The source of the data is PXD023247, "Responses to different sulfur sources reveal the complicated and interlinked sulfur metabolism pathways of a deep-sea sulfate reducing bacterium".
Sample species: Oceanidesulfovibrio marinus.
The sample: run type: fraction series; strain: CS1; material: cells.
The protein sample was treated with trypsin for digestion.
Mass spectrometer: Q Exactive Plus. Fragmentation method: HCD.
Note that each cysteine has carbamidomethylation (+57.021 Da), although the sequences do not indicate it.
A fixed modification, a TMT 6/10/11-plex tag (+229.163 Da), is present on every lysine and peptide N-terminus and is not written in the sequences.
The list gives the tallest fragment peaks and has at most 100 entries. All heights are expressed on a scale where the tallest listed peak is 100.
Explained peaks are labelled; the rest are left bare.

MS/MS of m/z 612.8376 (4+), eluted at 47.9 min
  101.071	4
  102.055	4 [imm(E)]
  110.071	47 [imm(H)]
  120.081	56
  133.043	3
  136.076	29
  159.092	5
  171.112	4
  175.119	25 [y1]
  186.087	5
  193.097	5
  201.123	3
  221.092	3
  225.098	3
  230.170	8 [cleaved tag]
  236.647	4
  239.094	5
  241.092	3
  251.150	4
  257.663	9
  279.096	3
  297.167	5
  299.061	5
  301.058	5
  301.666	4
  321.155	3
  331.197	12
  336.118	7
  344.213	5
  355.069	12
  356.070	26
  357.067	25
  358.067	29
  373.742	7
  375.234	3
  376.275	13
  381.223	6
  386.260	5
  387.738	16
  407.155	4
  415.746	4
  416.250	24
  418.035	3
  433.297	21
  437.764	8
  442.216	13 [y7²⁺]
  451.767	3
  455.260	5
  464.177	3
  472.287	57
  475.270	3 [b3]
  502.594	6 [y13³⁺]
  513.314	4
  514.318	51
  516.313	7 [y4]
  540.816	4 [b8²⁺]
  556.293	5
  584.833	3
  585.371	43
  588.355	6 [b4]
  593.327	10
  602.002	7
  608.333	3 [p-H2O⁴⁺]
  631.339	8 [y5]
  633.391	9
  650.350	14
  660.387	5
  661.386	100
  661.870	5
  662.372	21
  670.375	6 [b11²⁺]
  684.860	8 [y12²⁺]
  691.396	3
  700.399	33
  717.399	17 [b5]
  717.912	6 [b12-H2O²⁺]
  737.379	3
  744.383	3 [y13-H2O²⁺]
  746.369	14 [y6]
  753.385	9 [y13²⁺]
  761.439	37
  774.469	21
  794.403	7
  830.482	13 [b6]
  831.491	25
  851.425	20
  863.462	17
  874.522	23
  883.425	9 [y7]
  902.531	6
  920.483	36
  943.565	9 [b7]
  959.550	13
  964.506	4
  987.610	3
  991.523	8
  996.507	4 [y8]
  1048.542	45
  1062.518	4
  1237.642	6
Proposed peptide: ASSLELLHSATLLHDDILDR
ID confidence: almost certain, 99%
Modifications: only the fixed ones
Precursor error: -0.4 ppm
Backbone bonds with an ion: 13 of 19
Specificity: one end was not made by the enzyme